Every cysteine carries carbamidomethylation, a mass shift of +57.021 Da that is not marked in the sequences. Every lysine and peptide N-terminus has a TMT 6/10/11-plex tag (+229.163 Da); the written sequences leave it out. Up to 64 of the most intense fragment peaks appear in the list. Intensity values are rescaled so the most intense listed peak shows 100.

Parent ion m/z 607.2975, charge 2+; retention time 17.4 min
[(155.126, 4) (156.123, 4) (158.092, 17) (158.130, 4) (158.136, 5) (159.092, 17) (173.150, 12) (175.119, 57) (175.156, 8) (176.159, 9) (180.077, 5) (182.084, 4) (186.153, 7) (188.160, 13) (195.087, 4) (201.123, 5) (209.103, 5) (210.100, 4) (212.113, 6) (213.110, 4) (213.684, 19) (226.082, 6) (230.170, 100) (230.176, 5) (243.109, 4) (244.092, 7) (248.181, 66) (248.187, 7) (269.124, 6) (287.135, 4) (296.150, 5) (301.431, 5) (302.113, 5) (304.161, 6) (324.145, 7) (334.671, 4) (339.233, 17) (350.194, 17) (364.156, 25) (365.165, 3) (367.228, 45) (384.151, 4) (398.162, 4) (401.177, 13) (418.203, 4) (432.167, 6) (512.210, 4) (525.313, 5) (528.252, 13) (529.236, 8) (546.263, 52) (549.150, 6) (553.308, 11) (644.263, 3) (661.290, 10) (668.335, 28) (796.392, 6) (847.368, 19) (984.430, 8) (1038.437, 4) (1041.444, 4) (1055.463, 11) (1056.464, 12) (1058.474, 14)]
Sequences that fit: {"HWDQNER": "99%"}
PTMs: only the fixed ones | Chemical formula: C49[13C]4H77N16[15N]O16 | Error: -2.8 ppm | Backbone bonds with an ion: 6 of 6 | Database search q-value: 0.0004 | Source protein: Amino acid transporter heavy chain SLC3A2 (Slc3a2, P10852) | Protein's organism: Mus musculus | Residues the ladder does not order: none
Explained peaks:
y1 175.119
y2 304.161
y3 418.203
y4 546.263
y5 661.290
y6 847.368
b1 367.228
b2 553.308
b3 668.335
b4 796.392
y1-NH3 158.092
y2-NH3 287.135
y3-NH3 401.177
y4-H2O 528.252
y4-NH3 529.236
y5-NH3 644.263
a1 339.233
a2 525.313
int QN 243.109
int DQ 244.092
int WD 302.113
imm. W 159.092
whole tag 230.170

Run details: Species of origin: Mus musculus. Sample conditions: run type: fraction series; material: hippocampus; time: 12 months of age; extract: RIPA-insoluble fraction (8 M urea, 2% SDS); tmt mix: wild type and N40K transgenic; fraction: 29. Digestion: trypsin. Spectra were acquired by HCD fragmentation; the instrument was Q Exactive HF.